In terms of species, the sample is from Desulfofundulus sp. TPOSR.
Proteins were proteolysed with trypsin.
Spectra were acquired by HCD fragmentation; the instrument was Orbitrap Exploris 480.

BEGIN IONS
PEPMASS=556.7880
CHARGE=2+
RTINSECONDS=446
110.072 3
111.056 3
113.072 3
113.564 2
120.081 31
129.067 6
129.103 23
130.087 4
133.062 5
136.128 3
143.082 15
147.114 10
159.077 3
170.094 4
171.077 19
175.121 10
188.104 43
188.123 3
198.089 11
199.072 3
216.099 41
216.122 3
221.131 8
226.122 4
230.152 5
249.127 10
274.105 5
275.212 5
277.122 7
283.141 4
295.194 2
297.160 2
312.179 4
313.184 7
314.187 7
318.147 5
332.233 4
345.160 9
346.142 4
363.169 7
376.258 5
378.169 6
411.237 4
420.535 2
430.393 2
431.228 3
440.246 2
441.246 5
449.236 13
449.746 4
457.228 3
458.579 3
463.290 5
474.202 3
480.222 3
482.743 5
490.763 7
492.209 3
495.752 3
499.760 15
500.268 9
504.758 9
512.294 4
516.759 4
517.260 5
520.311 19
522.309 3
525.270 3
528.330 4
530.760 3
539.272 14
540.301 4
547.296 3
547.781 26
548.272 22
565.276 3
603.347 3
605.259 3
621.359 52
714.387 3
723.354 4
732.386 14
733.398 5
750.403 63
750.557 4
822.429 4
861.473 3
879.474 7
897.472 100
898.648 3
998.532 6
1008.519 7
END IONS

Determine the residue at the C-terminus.
K, lysine.

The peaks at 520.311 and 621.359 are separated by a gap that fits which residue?
The peaks are 101.048 apart, matching threonine (T) with residue mass 101.048.

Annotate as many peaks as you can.
immonium F: 120.081
y_1-H2O: 129.103
y_1-NH3: 130.087
y_1: 147.114
int TG: 159.077
a_2: 188.104
b_2-H2O: 198.089
b_2-NH3: 199.072
b_2: 216.099
int TF-CO: 221.131
int TK: 230.152
int TF: 249.127
y_2: 275.212
int FE: 277.122
b_3-H2O: 345.160
b_3-NH3: 346.142
b_3: 363.169
y_3: 376.258
int TFE: 378.169
y_8^2: 449.236
y_4: 463.290
b_4-H2O: 474.202
y_9-H2O^2: 490.763
b_4: 492.209
y_9^2: 499.760
y_5: 520.311
prec-H2O^2: 547.781
prec-NH3^2: 548.272
y_6-H2O: 603.347
y_6: 621.359
y_7-H2O: 732.386
y_7: 750.403
y_8-H2O: 879.474
y_8: 897.472
y_9: 998.532

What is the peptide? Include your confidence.
NTFETGSTKK (99%)